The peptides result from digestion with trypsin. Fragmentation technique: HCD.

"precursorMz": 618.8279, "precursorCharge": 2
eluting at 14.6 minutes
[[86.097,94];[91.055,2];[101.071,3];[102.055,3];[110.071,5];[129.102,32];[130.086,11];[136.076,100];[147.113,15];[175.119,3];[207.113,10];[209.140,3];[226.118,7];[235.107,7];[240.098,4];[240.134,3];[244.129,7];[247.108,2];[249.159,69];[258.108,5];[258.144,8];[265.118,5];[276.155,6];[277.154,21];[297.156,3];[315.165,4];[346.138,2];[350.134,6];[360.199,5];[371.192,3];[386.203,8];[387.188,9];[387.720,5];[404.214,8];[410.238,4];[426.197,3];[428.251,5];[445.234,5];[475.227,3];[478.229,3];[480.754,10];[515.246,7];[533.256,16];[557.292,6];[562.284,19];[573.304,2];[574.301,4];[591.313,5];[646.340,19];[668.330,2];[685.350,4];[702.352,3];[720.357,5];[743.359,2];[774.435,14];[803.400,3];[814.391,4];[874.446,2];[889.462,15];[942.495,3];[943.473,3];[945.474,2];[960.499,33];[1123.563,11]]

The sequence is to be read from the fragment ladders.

The precursor ion (m/z 618.8279, charge 2+) has a neutral mass of 1235.641 Da.

The y series is read from the C-terminus and starts from water plus a proton (19.018):
y1 147.113: +128.095 = K
y2 276.155: +129.042 = E
y3 404.214: +128.059 = Q
y4 533.256: +129.042 = E
y5 646.340: +113.084 = L/I
y6 774.435: +128.095 = K
y7 889.462: +115.027 = D
y8 960.499: +71.037 = A
y9 1123.563: +163.064 = Y
Step from the last y ion to MH+: 113.09 = L/I

b ions read from the N-terminal end; the starting point is a proton (1.007):
b2 277.154: +276.147 = a gap (could be L/I + Y, in either order)
b 591.313: +314.159 = a gap (could be K + W, in either order)

Match = IYADKLEQEK, mass (calc.) = 1235.640 Da. Telling L from I takes more than these masses.

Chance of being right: 0.99
Marked peaks: immonium Y = 136.076 | immonium L/I = 86.097 | a2 = 249.159 | y8 = 960.499 | y1-18 = 129.102 | b2 = 277.154 | y9^2 = 562.284 | y5 = 646.340 | y4 = 533.256 | y7 = 889.462 | y1 = 147.113 | y6 = 774.435 | y1-17 = 130.086 | y9 = 1123.563 | y8^2 = 480.754 | internal YA-28 = 207.113 | y3-17 = 387.188 | y2-18 = 258.144 | y3 = 404.214 | y3-18 = 386.203 | internal DK = 244.129 | y4-18 = 515.246 | internal YA = 235.107 | y2 = 276.155 | internal YAD = 350.134 | y7^2 = 445.234 | internal ADKL = 428.251 | y6^2 = 387.720 | internal EQ = 258.108 | b5 = 591.313 | internal EQ-18 = 240.098 | internal ADK = 315.165 | immonium Q = 101.071 | immonium E = 102.055 | internal YADK = 478.229 | internal LEQ = 371.192 | y8-18 = 942.495 | b5-18 = 573.304
Likely co-fragmented peptide: EYAATQVDGQR (2+), giving y1 = 175.119 | y3 = 360.199 | y4 = 475.227 | y6 = 702.352 | y7 = 803.400 | y9 = 945.474